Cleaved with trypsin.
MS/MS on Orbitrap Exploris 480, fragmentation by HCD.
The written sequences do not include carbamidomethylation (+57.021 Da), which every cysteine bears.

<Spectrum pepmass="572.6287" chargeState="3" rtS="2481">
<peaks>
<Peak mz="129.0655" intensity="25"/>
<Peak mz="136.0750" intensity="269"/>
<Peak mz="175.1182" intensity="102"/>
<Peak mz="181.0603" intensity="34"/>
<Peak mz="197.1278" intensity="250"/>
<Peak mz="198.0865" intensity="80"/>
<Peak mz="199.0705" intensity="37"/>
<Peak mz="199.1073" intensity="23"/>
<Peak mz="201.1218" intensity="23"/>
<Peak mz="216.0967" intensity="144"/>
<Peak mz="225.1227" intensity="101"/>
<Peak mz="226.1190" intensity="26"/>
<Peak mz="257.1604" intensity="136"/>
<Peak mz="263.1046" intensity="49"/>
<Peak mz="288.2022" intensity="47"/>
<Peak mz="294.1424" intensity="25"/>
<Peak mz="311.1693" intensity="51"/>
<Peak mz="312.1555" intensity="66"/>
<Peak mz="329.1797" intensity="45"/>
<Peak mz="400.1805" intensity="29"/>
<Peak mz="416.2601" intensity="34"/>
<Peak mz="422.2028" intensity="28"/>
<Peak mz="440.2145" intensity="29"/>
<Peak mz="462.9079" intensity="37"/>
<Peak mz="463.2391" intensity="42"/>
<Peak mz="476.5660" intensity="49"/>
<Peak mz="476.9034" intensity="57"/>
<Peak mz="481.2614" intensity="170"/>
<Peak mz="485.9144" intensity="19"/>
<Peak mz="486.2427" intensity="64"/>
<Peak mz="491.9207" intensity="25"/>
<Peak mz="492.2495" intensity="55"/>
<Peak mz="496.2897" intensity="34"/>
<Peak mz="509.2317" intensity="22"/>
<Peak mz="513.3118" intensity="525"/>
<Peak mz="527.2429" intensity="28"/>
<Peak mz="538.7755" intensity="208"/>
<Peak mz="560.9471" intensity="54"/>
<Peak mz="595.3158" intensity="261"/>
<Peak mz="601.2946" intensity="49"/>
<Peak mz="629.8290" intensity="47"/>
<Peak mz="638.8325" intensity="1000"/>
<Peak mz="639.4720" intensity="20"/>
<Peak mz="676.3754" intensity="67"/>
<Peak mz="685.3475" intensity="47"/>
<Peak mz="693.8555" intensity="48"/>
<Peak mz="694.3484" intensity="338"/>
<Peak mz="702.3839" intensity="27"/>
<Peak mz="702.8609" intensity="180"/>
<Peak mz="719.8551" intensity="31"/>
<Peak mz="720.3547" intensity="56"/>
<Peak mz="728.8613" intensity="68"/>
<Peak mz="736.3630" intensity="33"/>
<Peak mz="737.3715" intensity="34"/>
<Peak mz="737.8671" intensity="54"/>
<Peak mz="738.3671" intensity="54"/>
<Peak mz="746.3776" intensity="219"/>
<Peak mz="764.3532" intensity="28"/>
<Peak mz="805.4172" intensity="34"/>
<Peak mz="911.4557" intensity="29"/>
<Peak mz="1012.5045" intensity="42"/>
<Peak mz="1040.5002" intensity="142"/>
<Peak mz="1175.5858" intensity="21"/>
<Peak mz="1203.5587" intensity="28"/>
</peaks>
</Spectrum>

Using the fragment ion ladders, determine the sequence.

Neutral mass 1714.864 Da (precursor m/z 572.6287, 3+).

Reading the y ions from the C-terminus, with water plus a proton (19.018) as the start:
y1 175.1182: +156.1004 = R
y2 288.2022: +113.0840 = L/I
y3 416.2601: +128.0579 = Q
y4 513.3118: +97.0517 = P
y5 676.3754: +163.0636 = Y
y6 805.4172: +129.0418 = E
Last y -> MH+ (whole peptide): 910.45 = residues left unassigned

b series from the N-terminal end, starting value H+ (1.007):
b? 225.1227: +224.1154 = residues left unassigned
b? 312.1555: +87.0328 = S
b? 440.2145: +128.0590 = Q
b? 527.2429: +87.0284 = S
b? 911.4557: +384.2128 = residues left unassigned
b? 1040.5002: +129.0445 = E
b? 1203.5587: +163.0585 = Y

That gives (224.1154 Da)SQS(384.2128 Da)EYPQLR; these steps do not settle the rest. Leu and Ile weigh the same, so both are written L.

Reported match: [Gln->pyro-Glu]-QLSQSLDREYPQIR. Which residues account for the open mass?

[Gln->pyro-Glu]-QL accounts for the 224.1154 gap (calc. 224.116).
LDR accounts for the 384.2128 gap (calc. 384.212).
The whole peptide comes to 1714.864 Da, against 1714.864 measured.

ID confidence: high, 99%
Assigned peaks: [(638.83, "y_10(2+)"), (513.31, "y_4"), (694.35, "y_11-17(2+)"), (136.08, "imm(Y)"), (595.32, "y_9(2+)"), (197.13, "a_2"), (746.38, "y_12(2+)"), (538.78, "y_8(2+)"), (702.86, "y_11(2+)"), (481.26, "y_7(2+)"), (216.10, "int SQ"), (1040.50, "b_9"), (257.16, "y_4(2+)"), (175.12, "y_1"), (225.12, "b_2"), (198.09, "int SQ-18"), (676.38, "y_5"), (312.16, "b_3"), (738.37, "y_12-17(2+) iso1"), (737.87, "y_12-17(2+)"), (311.17, "int LSQ-18"), (693.86, "y_11-18(2+)"), (288.20, "y_2"), (629.83, "y_10-18(2+)"), (329.18, "int LSQ"), (1012.50, "a_9"), (496.29, "y_4-17"), (416.26, "y_3"), (737.37, "y_12-18(2+)"), (805.42, "y_6"), (440.21, "b_4"), (911.46, "b_8"), (422.20, "b_4-18"), (1203.56, "b_10"), (527.24, "b_5"), (226.12, "int PQ"), (294.14, "b_3-18"), (201.12, "int LS"), (509.23, "b_5-18")]